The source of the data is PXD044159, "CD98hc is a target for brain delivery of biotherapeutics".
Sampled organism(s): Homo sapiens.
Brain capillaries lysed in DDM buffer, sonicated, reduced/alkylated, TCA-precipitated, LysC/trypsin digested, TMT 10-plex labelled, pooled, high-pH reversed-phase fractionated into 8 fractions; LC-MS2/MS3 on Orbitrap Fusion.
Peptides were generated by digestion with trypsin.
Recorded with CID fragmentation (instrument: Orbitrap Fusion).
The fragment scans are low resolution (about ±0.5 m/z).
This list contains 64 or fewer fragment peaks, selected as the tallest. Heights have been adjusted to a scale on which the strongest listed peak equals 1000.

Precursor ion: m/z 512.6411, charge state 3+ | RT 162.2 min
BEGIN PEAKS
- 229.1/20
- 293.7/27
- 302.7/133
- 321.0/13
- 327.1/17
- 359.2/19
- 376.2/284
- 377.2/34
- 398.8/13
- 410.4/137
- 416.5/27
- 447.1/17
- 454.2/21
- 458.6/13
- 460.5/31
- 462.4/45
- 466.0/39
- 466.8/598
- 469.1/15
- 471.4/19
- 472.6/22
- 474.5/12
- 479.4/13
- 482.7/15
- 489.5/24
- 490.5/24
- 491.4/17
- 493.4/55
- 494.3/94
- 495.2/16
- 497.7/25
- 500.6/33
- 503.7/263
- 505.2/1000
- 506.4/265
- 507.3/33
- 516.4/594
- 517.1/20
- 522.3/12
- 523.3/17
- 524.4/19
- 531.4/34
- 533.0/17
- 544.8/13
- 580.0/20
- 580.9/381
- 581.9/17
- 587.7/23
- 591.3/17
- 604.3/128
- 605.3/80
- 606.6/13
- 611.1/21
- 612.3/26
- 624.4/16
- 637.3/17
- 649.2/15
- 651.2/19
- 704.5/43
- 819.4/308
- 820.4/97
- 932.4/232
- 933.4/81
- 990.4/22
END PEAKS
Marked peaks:
* 505.2 = y2
* 466.8 = b6++ or y6++
* 516.4 = b7++
* 580.9 = b8++
* 819.4 = b5
* 376.2 = y1
* 506.4 = y2 13C
* 932.4 = b6
* 410.4 = b5++
* 302.7 = y3++
* 604.3 = y3
* 820.4 = b5 13C
* 933.4 = b6 13C
* 377.2 = y1 13C
Interpretation: [+229.1629]-DLFVDLVEK[+229.1629] (firm, 99%)
Chemical formula: C66[13C]8H120N12[15N]2O20; Calculated monoisotopic mass: 1534.9012 Da; Precursor error: +0.1 ppm; Share of listed intensity explained: 75%; Bond coverage: 4 of 8; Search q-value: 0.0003